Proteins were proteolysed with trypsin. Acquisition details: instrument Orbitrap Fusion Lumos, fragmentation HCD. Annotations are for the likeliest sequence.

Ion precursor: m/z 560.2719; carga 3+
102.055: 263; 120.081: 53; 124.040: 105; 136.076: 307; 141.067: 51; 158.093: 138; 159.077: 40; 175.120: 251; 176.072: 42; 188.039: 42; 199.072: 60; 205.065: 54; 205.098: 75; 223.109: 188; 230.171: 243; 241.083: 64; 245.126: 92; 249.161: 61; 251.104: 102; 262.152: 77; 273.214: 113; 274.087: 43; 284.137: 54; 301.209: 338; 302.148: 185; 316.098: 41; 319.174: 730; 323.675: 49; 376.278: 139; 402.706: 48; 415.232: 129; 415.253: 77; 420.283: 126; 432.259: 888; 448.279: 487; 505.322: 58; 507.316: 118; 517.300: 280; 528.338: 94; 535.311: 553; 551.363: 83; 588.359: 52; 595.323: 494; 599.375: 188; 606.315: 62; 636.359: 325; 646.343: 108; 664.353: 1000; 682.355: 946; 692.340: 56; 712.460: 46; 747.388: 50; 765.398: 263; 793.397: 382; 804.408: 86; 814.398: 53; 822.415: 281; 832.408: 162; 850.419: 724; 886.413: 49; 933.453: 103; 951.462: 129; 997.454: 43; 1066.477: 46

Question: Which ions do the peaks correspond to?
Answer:
mz,ion
102.06,immonium E
120.08,immonium F
136.08,immonium Y
158.09,y1-NH3
175.12,y1
205.07,internal GM(+15.99)
223.11,internal SY-CO
230.17,tag ion
245.13,y2-NH3
251.10,internal SY
262.15,y2
273.21,a1
301.21,b1
302.15,y3-NH3
319.17,y3
415.23,y4-NH3
420.28,a2
432.26,y4
448.28,b2
507.32,a3
517.30,b3-H2O
535.31,b3
595.32,y5
636.36,a4
646.34,b4-H2O
664.35,b4
682.36,y6
765.40,a5
793.40,b5
822.42,y8-CH4SO
832.41,b6-H2O
850.42,b6
886.41,y8
933.45,b7-CH4SO
951.46,y9-CH4SO
997.45,b7
1066.48,b8-H2O

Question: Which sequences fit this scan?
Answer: (+229.16)-AFSEEGM(+15.99)SYLGSR [99%]

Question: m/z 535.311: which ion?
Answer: m/z 535.311 is b3: the first 3 residues (AFS), charge 1+.

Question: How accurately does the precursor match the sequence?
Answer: The theoretical value, m/z 560.2697, yields a relative error of +4.0 ppm.